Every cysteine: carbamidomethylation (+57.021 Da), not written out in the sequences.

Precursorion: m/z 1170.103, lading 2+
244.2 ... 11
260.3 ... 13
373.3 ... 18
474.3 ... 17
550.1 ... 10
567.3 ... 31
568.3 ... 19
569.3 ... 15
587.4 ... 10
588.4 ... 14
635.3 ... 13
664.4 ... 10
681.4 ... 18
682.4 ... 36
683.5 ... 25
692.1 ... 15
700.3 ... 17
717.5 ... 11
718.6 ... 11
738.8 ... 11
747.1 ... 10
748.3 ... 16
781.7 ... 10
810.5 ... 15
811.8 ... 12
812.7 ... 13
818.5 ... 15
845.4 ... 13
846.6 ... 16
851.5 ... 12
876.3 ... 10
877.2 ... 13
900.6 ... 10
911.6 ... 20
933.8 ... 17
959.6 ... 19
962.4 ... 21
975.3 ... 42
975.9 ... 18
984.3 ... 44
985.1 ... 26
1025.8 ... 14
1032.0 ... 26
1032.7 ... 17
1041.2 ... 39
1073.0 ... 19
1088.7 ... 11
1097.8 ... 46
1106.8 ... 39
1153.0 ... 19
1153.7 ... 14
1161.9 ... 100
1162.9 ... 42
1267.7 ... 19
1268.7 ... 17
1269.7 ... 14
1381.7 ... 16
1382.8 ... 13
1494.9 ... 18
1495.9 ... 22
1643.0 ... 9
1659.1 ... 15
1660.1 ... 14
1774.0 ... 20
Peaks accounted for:
y2 +LK 260.3
y4 +TI 474.3
y5 +N 588.4
y6 +E 717.5
y7 +Q 845.4
b5 567.3
b6 +N(+0.98) 682.4
b7 +Q 810.5
b11 1268.7
b12 +I 1381.7
b13 +L 1494.9
b6-H2O 664.4
b3 or y3 373.3
y17-H2O²⁺ or b17-H2O²⁺ 975.3
y17²⁺ or b17²⁺ 984.3
b11 13C 1269.7
b12 13C 1382.8
Peptide call: KPFGHN(+0.98)QSQQDILQENTILK
Estimated confidence: 45%
Next best: KPFGHNQ(+0.98)SQQDILQENTILK (40%); KPFGHNQSQ(+0.98)QDILQENTILK (5%)

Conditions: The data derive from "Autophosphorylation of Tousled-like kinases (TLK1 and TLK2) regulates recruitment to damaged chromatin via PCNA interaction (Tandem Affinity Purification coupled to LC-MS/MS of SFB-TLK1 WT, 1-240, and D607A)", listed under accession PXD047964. Taxon: Homo sapiens. The sample: strain: HEK293T; material: cells; treatment: tandem affinity purification with SFB-TLK1 bait; extract: streptavidin and S-protein affinity purified complexes. Proteins were cut into peptides with trypsin. Source instrument: Orbitrap Fusion Lumos. Fragment m/z values are accurate only to about 0.5.